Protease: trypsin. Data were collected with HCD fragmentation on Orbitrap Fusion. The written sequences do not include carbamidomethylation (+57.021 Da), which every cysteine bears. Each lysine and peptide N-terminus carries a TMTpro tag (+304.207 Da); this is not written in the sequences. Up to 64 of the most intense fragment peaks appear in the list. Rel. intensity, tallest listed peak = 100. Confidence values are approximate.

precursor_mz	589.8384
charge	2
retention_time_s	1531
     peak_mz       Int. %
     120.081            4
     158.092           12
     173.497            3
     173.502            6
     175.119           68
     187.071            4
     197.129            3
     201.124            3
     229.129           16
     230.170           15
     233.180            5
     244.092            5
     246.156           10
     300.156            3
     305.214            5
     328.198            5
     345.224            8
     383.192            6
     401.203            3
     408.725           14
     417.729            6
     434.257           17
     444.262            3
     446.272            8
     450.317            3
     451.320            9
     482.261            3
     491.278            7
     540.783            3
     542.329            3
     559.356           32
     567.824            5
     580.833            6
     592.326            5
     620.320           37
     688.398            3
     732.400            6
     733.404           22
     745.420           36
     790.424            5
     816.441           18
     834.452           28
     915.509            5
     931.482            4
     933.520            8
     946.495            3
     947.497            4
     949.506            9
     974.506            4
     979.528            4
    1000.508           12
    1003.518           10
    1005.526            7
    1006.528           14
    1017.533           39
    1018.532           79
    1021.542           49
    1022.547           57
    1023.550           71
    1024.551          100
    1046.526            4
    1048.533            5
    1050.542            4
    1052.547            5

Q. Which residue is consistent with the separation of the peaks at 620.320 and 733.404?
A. It works out to 113.084, which fits leucine or isoleucine (L/I) (residue mass 113.084).

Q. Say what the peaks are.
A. y1 +R (175.119) | y2 +A (246.156) | y3 +V (345.224) | y4 +T (446.272) | y5 +L (559.356) | y6 +E (688.398) | y7 +G (745.420) | b1 +E (434.257) | b2 +G (491.278) | b3 +E (620.320) | b4 +L (733.404) | b5 +T (834.452) | b6 +V (933.520) | y1-NH3 (158.092) | y2-NH3 (229.129) | y3-NH3 (328.198) | y5-NH3 (542.329) | b5-H2O (816.441) | b6-H2O (915.509) | a3 (592.326) | precursor-H2O²⁺ (580.833) | internal GEL (300.156) | internal GELT (401.203) | cleaved tag (305.214)

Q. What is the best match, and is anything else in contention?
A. EGELTVAR, confident